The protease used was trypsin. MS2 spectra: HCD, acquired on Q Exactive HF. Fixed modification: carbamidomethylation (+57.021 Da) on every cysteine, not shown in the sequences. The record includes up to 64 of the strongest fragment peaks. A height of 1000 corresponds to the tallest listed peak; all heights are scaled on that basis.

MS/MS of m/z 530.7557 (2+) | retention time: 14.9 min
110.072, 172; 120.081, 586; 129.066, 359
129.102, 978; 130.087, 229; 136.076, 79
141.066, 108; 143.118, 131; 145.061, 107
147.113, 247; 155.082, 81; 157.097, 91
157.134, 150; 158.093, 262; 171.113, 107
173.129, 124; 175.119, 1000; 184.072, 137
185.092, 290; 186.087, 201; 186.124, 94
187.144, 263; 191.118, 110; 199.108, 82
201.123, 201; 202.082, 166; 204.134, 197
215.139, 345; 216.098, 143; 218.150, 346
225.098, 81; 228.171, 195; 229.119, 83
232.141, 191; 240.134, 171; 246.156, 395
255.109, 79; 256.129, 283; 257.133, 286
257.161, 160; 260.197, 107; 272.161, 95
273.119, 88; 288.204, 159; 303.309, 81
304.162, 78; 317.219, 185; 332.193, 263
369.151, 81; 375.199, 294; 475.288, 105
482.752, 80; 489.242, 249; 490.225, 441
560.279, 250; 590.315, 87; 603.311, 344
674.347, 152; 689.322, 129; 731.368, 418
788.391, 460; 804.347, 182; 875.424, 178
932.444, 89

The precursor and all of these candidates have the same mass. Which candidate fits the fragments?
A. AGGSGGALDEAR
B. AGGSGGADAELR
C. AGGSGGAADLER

A
Matches (b and y ions) = 13 for A, 11 for B and 11 for C.

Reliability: firm, 99%
Matched peaks: y1 (175.119); y8 (788.391); y4 (490.225); y7 (731.368); y2 (246.156); b2 (129.066); y5 (603.311); y3 (375.199); a3 (158.093); b3 (186.087); y9 (875.424); int. GGS (202.082); y6 (674.347); int. GGS-H2O (184.072); y10 (932.444); b4 (273.119); b6-H2O (369.151); b4-H2O (255.109)